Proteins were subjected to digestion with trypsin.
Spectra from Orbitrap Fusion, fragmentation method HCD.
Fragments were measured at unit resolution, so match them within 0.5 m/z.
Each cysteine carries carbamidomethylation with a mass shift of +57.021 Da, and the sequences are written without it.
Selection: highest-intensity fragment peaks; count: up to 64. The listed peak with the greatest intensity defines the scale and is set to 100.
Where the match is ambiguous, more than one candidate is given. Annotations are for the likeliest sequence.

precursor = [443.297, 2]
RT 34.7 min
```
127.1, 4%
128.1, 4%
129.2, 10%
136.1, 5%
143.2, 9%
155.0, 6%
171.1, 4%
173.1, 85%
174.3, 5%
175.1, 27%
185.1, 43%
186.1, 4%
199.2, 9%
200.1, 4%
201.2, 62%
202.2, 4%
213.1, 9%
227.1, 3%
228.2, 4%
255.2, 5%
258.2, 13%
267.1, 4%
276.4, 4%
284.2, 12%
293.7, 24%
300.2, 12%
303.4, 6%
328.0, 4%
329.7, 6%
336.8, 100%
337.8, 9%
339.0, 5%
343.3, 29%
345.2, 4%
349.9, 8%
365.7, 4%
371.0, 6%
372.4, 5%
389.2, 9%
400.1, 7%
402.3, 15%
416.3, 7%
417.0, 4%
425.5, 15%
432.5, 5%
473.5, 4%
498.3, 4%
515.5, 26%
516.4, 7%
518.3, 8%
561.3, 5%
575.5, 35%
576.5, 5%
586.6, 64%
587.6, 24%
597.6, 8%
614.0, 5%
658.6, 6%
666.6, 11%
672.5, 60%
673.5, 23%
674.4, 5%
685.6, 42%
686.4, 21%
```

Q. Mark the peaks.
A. 175.1 y(1)+, 303.4 y(2)+, 402.3 y(3)+, 515.5 y(4)+, 258.2 y(4)++, 586.6 y(5)+, 293.7 y(5)++, 685.6 y(6)+, 201.2 b(2)+, 300.2 b(3)+, 173.1 a(2)+, 343.3 y(6)++ or a(4)+, 516.4 y(4)+ M+1, 587.6 y(5)+ M+1, 686.4 y(6)+ M+1

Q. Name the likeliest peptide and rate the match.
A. SLVALVKR
Confidence in the match: 0.99